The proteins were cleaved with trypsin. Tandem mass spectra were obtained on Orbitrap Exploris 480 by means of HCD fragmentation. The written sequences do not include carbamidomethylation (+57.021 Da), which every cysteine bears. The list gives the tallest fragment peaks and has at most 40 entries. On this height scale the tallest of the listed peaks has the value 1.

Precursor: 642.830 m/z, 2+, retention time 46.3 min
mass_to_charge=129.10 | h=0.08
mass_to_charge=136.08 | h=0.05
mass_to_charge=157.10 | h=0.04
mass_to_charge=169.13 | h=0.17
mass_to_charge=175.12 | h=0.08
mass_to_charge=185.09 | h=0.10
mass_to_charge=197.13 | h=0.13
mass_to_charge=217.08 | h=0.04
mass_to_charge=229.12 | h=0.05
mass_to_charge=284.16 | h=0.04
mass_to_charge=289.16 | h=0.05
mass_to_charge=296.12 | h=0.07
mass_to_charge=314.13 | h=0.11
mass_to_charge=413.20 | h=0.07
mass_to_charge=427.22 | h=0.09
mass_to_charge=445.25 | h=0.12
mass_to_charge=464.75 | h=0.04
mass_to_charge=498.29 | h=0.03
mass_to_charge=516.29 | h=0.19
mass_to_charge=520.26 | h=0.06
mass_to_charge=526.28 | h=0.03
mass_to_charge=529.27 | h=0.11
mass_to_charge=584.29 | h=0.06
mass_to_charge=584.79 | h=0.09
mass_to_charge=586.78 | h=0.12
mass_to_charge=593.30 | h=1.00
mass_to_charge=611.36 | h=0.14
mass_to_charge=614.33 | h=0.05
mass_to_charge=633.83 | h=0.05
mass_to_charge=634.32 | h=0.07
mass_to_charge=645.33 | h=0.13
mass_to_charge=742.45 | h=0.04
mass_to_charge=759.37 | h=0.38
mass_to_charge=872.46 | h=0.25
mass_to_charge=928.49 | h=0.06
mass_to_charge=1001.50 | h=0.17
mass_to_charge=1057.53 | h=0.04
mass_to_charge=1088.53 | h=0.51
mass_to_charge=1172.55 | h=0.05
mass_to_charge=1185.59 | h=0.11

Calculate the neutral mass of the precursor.
Neutral mass = 2 × (m/z − 1.00728) = 1283.645 Da.

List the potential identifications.
VPSELNEAGVNR
How sure: firm

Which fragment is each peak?
593.30 (y11^2+), 1088.53 (y10), 759.37 (y7), 872.46 (y8), 516.29 (y5), 1001.50 (y9), 169.13 (a2), 645.33 (y6), 197.13 (b2), 445.25 (y4), 1185.59 (y11), 314.13 (internal-PSE), 185.09 (internal-PS), 427.22 (internal-PSEL), 584.79 (y11-NH3^2+), 175.12 (y1), 129.10 (internal-GV-CO), 413.20 (b4), 634.32 (parent-NH3^2+), 296.12 (internal-PSE-H2O), 584.29 (y11-H2O^2+), 633.83 (parent-H2O^2+), 289.16 (y2), 157.10 (internal-GV), 284.16 (b3), 217.08 (internal-SE), 526.28 (b5), 498.29 (a5)

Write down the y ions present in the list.
y1, y2, y4, y5, y6, y7, y8, y9, y10 and y11.

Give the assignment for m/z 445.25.
That peak, m/z 445.25, is y4: the last 4 residues (GVNR), charge 1+.